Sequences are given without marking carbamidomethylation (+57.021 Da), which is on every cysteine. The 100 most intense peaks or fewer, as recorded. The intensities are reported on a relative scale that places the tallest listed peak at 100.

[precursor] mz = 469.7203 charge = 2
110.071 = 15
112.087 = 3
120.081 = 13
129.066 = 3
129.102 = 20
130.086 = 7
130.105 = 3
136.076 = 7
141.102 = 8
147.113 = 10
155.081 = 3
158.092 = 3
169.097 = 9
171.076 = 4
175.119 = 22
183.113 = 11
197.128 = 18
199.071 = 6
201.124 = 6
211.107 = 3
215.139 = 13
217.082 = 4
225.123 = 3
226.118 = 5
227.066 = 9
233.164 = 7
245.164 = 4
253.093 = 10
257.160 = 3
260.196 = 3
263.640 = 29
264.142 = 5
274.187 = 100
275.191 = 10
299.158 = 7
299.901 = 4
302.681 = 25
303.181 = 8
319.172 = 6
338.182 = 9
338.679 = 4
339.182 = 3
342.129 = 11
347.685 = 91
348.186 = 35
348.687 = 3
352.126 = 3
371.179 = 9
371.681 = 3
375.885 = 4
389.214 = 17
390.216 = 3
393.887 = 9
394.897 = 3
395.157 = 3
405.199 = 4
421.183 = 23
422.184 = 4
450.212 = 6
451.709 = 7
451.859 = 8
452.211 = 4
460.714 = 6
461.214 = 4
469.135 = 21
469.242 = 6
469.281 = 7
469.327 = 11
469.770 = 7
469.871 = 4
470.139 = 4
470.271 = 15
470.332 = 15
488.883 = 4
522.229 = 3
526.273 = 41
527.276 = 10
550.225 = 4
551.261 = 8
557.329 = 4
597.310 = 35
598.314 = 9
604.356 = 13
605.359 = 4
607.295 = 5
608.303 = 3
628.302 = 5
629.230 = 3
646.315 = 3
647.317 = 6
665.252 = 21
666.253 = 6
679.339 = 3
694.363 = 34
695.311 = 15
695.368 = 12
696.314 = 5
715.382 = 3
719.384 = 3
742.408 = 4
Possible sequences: {"(fo)-TDPAHDVR": "moderate", "T(fo)DPAHDVR": "very weak"}
The peaks do not settle the modification site.
Protein match: Collagen alpha-1(VI) chain (COL6A1, P12109)
Location: 865-872
Organism: Homo sapiens
Peak labels (top candidate): 175.119 -> y1, 274.187 -> y2, 389.214 -> y3, 526.273 -> y4, 263.640 -> y4++, 597.310 -> y5, 299.158 -> y5++, 694.363 -> y6, 347.685 -> y6++, 405.199 -> y7++, 342.129 -> b3, 550.225 -> b5, 665.252 -> b6, 158.092 -> y1-NH3, 257.160 -> y2-NH3, 338.679 -> y6-H2O++, 227.066 -> b2-H2O, 395.157 -> b4-H2O, 217.082 -> a2, 522.229 -> a5, 460.714 -> precursor-H2O++, 141.102 -> int. PA-CO, 169.097 -> int. PA, 253.093 -> int. HD, 421.183 -> int. DPAH, 110.071 -> imm. H, 112.087 -> imm. R-NH3, 264.142 -> y4++ 13C, 275.191 -> y2 13C, 339.182 -> y6-H2O++ 13C, 348.186 -> y6++ 13C, 348.687 -> y6++ 13C2, 390.216 -> y3 13C, 422.184 -> int. DPAH 13C, 461.214 -> precursor-H2O++ 13C, 527.276 -> y4 13C, 598.314 -> y5 13C, 666.253 -> b6 13C, 695.368 -> y6 13C

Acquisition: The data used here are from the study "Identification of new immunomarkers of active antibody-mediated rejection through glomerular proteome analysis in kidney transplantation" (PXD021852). Sample: Homo sapiens. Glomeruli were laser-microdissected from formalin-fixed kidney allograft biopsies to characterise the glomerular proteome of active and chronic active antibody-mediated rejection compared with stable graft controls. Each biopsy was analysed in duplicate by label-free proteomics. Conditions of this sample: material: laser-microdissected glomeruli from FFPE kidney allograft biopsy. Digested with trypsin. Spectrometer: Orbitrap Fusion Lumos.